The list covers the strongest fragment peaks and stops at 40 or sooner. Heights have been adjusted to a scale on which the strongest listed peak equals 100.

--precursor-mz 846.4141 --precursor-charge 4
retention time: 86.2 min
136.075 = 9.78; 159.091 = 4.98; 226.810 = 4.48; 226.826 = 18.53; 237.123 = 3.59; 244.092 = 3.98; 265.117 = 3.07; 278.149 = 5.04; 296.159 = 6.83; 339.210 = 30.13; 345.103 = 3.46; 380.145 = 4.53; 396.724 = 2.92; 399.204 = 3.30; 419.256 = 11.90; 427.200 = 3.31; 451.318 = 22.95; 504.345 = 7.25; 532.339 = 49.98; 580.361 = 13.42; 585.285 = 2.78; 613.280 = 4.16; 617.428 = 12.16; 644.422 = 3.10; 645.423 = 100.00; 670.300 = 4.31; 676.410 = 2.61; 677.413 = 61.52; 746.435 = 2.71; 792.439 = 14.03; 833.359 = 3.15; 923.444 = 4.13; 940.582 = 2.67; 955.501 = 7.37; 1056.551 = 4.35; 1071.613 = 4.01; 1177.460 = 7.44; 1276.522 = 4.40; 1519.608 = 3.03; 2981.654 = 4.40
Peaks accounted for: 136.075 is immonium Y; 159.091 is immonium W; 237.123 is internal YT-CO; 244.092 is internal QD; 265.117 is internal YT; 278.149 is internal PPT-H2O; 296.159 is internal PPT; 339.210 is y3++; 345.103 is internal NDD; 380.145 is internal DYT; 396.724 is y4++; 419.256 is b1; 427.200 is internal PPTM; 451.318 is y1; 504.345 is a2; 532.339 is b2; 580.361 is y2; 613.280 is internal PPTMW; 617.428 is a3; 645.423 is b3; 670.300 is internal PPTMWG; 677.413 is y3; 792.439 is y4; 940.582 is b6; 955.501 is y5; 1056.551 is y6; 1071.613 is b7
Interpretation: [TMTpro]-NLIPPTMWGYNDDVQDYTYDPEK[TMTpro]
Assignment confidence: very high
PTMs: a TMTpro tag on the N-terminus and a TMTpro tag on K23
Theoretical neutral mass: 3381.6361 Da
Intensity explained: 86%

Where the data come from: The proteins were cleaved with trypsin. Mass spectrometer: Orbitrap Fusion Lumos.